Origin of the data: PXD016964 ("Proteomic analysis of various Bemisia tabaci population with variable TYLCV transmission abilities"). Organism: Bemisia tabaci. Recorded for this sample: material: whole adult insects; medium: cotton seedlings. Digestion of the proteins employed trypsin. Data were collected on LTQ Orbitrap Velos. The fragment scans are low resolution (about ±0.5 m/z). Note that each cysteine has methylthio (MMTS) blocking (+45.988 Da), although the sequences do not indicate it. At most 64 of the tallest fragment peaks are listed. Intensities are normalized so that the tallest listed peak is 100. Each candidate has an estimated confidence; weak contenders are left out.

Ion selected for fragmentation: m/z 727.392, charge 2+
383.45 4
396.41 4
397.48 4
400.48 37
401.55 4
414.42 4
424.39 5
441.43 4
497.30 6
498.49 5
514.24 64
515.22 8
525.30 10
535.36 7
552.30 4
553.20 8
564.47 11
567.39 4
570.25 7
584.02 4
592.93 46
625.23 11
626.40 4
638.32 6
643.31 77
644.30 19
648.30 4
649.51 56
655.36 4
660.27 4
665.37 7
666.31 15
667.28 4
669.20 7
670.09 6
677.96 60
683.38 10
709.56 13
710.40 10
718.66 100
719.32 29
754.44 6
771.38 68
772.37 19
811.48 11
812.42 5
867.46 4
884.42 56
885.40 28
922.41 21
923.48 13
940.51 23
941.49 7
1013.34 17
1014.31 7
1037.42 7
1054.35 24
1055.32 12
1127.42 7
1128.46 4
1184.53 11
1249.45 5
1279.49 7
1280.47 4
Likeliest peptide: VGLGNELKENPQR
ID confidence: secure, 99%
Backbone bonds with an ion: 8 of 12; Protein match: Carboxylic ester hydrolase (BEMITA_LOCUS12738, A0A9P0ALL6); Protein positions: 344-356; Taxon: Bemisia tabaci; Order not shown by the fragments: N5-E6, N10-R13
Fragment annotation:
| m/z | ion |
|---|---|
| 497.30 | y4-NH3 |
| 514.24 | y4 |
| 515.22 | y4+i |
| 552.30 | b6-H2O |
| 553.20 | b6-NH3 |
| 564.47 | y9^2 |
| 570.25 | b6 |
| 592.93 | y10^2 |
| 625.23 | y5-H2O |
| 626.40 | y5-H2O+i |
| 643.31 | y5 |
| 644.30 | y5+i |
| 649.51 | y11^2 |
| 655.36 | a7 |
| 665.37 | b7-H2O |
| 666.31 | b7-NH3 |
| 667.28 | b7-NH3+i |
| 677.96 | y12^2 |
| 683.38 | b7 |
| 718.66 | p-H2O^2 |
| 719.32 | p-NH3^2 |
| 754.44 | y6-NH3 |
| 771.38 | y6 |
| 772.37 | y6+i |
| 811.48 | b8 |
| 812.42 | b8+i |
| 867.46 | y7-NH3 |
| 884.42 | y7 |
| 885.40 | y7+i |
| 922.41 | b9-H2O |
| 940.51 | b9 |
| 941.49 | b9+i |
| 1037.42 | b10-NH3 |
| 1184.53 | y10 |